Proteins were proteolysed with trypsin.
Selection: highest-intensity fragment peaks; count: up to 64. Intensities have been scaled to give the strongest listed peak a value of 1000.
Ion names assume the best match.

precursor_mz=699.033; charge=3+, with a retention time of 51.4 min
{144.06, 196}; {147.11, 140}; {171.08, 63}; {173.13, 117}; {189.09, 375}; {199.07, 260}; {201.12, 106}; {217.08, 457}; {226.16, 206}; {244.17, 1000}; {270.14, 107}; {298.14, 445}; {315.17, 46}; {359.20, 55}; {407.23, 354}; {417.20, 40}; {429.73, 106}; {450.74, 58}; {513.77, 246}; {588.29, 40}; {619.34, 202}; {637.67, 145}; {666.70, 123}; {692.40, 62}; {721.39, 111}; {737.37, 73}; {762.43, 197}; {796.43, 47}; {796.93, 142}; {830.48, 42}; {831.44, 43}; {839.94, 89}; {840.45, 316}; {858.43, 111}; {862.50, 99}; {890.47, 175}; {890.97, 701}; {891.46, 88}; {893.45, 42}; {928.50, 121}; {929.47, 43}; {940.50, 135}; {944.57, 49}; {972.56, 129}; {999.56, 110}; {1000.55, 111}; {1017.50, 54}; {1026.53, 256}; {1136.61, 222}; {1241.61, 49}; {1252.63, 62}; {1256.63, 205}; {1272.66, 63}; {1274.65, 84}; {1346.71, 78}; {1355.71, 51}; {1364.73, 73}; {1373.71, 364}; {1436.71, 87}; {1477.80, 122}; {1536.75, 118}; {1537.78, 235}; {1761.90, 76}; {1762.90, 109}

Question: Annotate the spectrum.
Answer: 147.11 -> y1 +K, 244.17 -> y2 +P, 407.23 -> y3 +Y, 692.40 -> y6 +SVV, 862.50 -> y8 +VA, 999.56 -> y9 +H, 1136.61 -> y10 +H, 1364.73 -> y12 +LD, 1477.80 -> y13 +L, 796.43 -> y14^2 +N, 839.94 -> y15^2 +S, 890.47 -> y16^2 +T, 217.08 -> b2 +DT, 417.20 -> b4 +VT, 226.16 -> y2-H2O, 1346.71 -> y12-H2O, 831.44 -> y15-NH3^2, 1761.90 -> y16-H2O, 1762.90 -> y16-NH3, 199.07 -> b2-H2O, 298.14 -> b3-H2O, 189.09 -> a2, 173.13 -> int TV-CO, 201.12 -> int TV, 315.17 -> int SNL

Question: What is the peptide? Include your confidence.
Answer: DTVTSNLLDHHVASVVYPK [99%]

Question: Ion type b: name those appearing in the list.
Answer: b2 and b4.

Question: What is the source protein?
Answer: DUF676 domain-containing protein (SMACR_07853, A0A8S8ZFI6), residues 30 to 48.

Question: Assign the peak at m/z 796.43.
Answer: The peak at m/z 796.43 is assigned to y14^2, which represents the last 14 residues (NLLDHHVASVVYPK), charge 2+.